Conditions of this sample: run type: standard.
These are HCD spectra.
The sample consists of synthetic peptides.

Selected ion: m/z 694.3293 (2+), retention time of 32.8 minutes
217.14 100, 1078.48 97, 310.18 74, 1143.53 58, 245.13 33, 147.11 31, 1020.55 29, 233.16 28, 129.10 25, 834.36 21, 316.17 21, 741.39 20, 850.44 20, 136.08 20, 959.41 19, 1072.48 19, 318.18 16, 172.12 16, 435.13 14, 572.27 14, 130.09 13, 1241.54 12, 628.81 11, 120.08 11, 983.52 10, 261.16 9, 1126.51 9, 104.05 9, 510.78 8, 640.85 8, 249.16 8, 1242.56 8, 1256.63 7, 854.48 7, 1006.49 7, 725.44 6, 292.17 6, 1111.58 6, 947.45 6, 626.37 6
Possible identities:
1. MIALSRMC(cam)DYK (99%)
Elemental formula: C58H98N16O17S3
Mass error: -1.3 ppm
Share of listed intensity explained: 68%
Backbone bonds with an ion: 6 of 10
Precursor neutral mass: 1386.644 Da
Matched peaks: immonium M at 104.05, y1-H2O at 129.10, y1-NH3 at 130.09, immonium Y at 136.08, y1 at 147.11, a2 at 217.14, b2 at 245.13, y2-H2O at 292.17, y2 at 310.18, b3 at 316.17, y9++ at 572.27, y10++ at 628.81, y7 at 959.41, y8 at 1072.48, b9 at 1078.48, y9-NH3 at 1126.51, y9 at 1143.53, b10 at 1241.54